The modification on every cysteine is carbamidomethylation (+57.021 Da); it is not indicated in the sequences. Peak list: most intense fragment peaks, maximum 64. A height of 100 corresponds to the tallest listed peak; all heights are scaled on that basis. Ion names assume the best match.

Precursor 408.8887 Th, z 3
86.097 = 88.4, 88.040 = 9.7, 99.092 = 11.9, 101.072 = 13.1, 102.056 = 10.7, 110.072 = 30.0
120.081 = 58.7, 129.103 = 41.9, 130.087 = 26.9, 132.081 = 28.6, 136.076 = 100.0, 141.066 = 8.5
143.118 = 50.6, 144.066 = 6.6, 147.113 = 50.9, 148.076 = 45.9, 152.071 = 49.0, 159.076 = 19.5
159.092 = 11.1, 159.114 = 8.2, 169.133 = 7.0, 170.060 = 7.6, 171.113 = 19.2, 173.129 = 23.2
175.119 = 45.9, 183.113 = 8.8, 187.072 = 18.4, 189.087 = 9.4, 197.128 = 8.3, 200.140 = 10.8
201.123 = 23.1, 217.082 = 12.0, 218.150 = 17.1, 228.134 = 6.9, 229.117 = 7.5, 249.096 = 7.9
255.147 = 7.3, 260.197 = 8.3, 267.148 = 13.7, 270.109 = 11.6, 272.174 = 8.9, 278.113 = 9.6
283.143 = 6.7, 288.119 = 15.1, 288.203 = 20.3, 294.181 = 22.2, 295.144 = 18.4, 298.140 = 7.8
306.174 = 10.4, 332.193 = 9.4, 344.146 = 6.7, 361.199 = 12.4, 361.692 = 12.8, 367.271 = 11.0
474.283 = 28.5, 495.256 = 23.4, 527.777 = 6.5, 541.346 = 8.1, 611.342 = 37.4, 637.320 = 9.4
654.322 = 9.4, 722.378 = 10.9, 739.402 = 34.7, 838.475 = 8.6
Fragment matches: 175.119 y1, 288.203 y2, 474.283 y3, 611.342 y4, 306.174 y4++, 739.402 y5, 838.475 y6, 527.777 y8++, 171.113 b2, 722.378 y5-NH3, 361.692 y5-NH3++, 143.118 a2, 270.109 ADT-H2O internal, 288.119 ADT internal, 86.097 imm L/I, 88.040 imm D, 101.072 imm Q, 110.072 imm H, 159.092 imm W
Candidates, best first:
- VADTVQHWLR | 0.99
Mods: none; Formula: C55H85N17O15; Explained intensity: 36%; Bonds covered: 7 of 9; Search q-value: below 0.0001; Organism: Caenorhabditis elegans; Neutral mass: 1223.644 Da

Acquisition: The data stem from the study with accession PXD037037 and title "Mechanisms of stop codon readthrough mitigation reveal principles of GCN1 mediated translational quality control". The study covers Caenorhabditis elegans and Homo sapiens. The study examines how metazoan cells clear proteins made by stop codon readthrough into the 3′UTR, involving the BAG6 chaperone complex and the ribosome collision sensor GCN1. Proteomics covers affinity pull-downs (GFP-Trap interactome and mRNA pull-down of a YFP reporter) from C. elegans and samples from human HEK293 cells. Digested with trypsin. Fragmentation was carried out by HCD, with Q Exactive HF as the instrument.